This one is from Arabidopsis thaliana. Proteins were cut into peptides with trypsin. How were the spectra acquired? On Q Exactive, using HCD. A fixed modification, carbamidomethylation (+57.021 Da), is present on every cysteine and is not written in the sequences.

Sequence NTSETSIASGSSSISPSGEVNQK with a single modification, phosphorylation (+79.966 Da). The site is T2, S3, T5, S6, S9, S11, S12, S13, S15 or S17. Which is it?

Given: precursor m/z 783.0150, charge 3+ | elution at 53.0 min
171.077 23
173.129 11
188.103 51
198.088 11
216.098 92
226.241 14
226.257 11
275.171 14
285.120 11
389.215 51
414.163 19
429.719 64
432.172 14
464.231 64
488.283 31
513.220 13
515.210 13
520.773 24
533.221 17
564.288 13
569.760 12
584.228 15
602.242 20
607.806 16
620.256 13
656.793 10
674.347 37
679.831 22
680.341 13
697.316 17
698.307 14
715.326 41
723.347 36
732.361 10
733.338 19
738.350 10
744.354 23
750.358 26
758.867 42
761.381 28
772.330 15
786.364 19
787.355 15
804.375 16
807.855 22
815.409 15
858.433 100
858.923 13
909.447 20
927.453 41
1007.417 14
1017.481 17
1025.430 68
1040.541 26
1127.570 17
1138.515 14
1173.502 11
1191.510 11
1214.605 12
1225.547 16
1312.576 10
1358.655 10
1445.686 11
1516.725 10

Modified at S15: NTSETSIASGSSSIS(ph)PSGEVNQK. It is S15, and not S13, that fits y9 2+ at 513.220, y9 at 1025.430 and y10 at 1138.515. There is a fit between y8 2+ at 429.719, y7 at 761.381 and y8 at 858.433 and S15, and none between y8 2+ at 429.719, y7 at 761.381 and y8 at 858.433 and S17. It is S15, and not S12, that fits y9 at 1025.430, y10 at 1138.515 and y11 at 1225.547.

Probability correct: 99%
Peak assignments: 275.171: y2 | 389.215: y3 | 488.283: y4 | 674.347: y6 | 761.381: y7 | 858.433: y8 | 429.719: y8 2+ | 1025.430: y9 | 513.220: y9 2+ | 1138.515: y10 | 569.760: y10 2+ | 1225.547: y11 | 1312.576: y12 | 656.793: y12 2+ | 772.330: y15 2+ | 807.855: y16 2+ | 216.098: b2 | 432.172: b4 | 533.221: b5 | 620.256: b6 | 733.338: b7 | 804.375: b8 | 744.354: y7-NH3 | 927.453: y9-H3PO4 | 1007.417: y9-H2O | 464.231: y9-H3PO4 2+ | 1040.541: y10-H3PO4 | 520.773: y10-H3PO4 2+ | 1127.570: y11-H3PO4 | 564.288: y11-H3PO4 2+ | 1214.605: y12-H3PO4 | 607.806: y12-H3PO4 2+ | 1358.655: y14-H3PO4 | 679.831: y14-H3PO4 2+ | 1445.686: y15-H3PO4 | 723.347: y15-H3PO4 2+ | 1516.725: y16-H3PO4 | 758.867: y16-H3PO4 2+ | 815.409: y17-H3PO4 2+ | 858.923: y18-H3PO4 2+ | 909.447: y19-H3PO4 2+ | 1017.481: y21-H3PO4 2+ | 198.088: b2-H2O | 285.120: b3-H2O | 414.163: b4-H2O | 515.210: b5-H2O | 602.242: b6-H2O | 715.326: b7-H2O | 786.364: b8-H2O | 787.355: b8-NH3 | 1191.510: b13-H2O | 188.103: a2 | 750.358: prec-H3PO4 3+